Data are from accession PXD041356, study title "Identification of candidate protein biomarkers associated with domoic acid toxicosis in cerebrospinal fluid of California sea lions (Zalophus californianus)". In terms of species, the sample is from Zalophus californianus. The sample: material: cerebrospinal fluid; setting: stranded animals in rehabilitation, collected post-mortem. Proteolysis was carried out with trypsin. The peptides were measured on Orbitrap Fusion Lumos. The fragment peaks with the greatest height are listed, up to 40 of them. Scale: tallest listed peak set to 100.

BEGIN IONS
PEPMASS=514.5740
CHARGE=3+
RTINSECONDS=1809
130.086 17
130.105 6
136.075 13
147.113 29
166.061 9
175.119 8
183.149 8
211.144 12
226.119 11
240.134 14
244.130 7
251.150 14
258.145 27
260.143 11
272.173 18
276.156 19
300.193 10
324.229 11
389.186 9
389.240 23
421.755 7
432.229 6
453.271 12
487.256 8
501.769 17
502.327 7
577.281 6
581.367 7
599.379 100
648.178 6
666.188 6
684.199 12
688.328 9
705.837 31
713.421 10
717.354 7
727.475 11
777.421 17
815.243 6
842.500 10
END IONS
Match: MKEC[+47.9847]C[+57.0215]DKPLLEK
Posterior probability: 0.90
PTMs: trioxidation on C4 and carbamidomethylation on C5
Precursor mass error: +4.3 ppm
Bonds covered: 11 of 11
Protein match: Albumin (ALB, A0A6J2DJK1)
Protein positions: 299-310
Taxon: Zalophus californianus
Residues whose order the peaks leave open: none
Ions assigned: 147.113 [y1 +K], 276.156 [y2 +E], 389.240 [y3 +L], 502.327 [y4 +L], 599.379 [y5 +P], 300.193 [y5^2], 727.475 [y6 +K], 842.500 [y7 +D], 421.755 [y7^2], 501.769 [y8^2 +C[+57.0215]], 705.837 [y11^2 +KEC[+47.9847]], 260.143 [b2 +MK], 389.186 [b3 +E], 815.243 [b6 +C[+47.9847]C[+57.0215]D], 130.086 [y1-NH3], 258.145 [y2-H2O], 581.367 [y5-H2O], 183.149 [int(PL-CO)], 211.144 [int(PL)], 244.130 [int(DK)], 324.229 [int(PLL)], 453.271 [int(PLLE)]